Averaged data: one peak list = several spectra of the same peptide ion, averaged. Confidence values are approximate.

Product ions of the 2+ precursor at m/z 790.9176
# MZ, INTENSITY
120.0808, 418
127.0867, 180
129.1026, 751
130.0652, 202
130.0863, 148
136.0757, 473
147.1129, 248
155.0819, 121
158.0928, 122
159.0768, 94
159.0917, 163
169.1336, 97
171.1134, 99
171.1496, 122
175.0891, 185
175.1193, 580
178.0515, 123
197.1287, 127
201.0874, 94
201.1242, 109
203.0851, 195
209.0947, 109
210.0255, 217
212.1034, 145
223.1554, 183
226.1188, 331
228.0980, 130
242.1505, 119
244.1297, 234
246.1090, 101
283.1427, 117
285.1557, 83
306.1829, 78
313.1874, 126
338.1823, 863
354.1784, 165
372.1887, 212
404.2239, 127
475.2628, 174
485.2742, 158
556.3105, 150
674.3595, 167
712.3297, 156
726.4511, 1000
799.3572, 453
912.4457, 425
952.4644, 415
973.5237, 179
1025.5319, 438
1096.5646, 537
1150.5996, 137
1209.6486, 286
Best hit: DKQLALISGTTDYR
Chance of being right: 0.99
Formula: C68H113N19O24
Intensity explained: 49%
Organism: Escherichia coli
Order taken from the database: D1-K2, G9-D12
Ions assigned:
- y(1), 175.1193
- y(2), 338.1823
- y(6), 712.3297
- y(7), 799.3572
- y(8), 912.4457
- y(9), 1025.5319
- y(10), 1096.5646
- y(11), 1209.6486
- b(2), 244.1297
- b(3), 372.1887
- b(4), 485.2742
- b(5), 556.3105
- y(1)-NH3, 158.0928
- b(2)-H2O, 226.1188
- b(3)-H2O, 354.1784
- internal GT, 159.0768
- internal IS, 201.1242
- internal SGT-H2O, 228.0980
- internal QL, 242.1505
- internal SGT, 246.1090
- internal QLA, 313.1874
- imm(Y), 136.0757

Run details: Biological source: Escherichia coli. Fragmented by HCD.